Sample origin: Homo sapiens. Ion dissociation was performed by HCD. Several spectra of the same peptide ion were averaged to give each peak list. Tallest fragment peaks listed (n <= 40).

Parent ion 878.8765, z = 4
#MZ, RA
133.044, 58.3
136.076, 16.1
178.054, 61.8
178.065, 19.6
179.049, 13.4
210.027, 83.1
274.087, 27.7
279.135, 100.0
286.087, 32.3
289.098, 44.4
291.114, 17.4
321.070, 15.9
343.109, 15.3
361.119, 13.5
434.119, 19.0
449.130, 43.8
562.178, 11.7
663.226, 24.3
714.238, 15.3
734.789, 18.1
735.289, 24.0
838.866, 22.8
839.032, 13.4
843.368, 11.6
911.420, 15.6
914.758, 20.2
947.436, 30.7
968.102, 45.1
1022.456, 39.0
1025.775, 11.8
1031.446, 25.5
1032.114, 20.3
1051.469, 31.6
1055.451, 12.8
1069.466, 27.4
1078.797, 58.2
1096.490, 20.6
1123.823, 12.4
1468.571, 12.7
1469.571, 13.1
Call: (ac)-TC(cam)GSYC(cam)GGRAFSC(cam)ISAC(cam)GPRPGRC(cam)C(cam)ITAAPY (confidence 0.90)
Calculated monoisotopic mass: 3511.4771 Da | Intensity explained: 48% | Protein match: Keratin, type II cuticular Hb6 (KRT86, O43790) | Position in protein: 2-32 | Taxon: Homo sapiens
Labelled peaks:
133.044 immonium C(cam)
136.076 immonium Y
279.135 y2
286.087 b2-H2O
289.098 internal-AC(cam)G
343.109 b3-H2O
361.119 b3
914.758 y25³⁺
947.436 y17²⁺
968.102 y26³⁺
1022.456 y27³⁺
1031.446 b27³⁺
1051.469 y28³⁺
1078.797 b29³⁺
1123.823 y30³⁺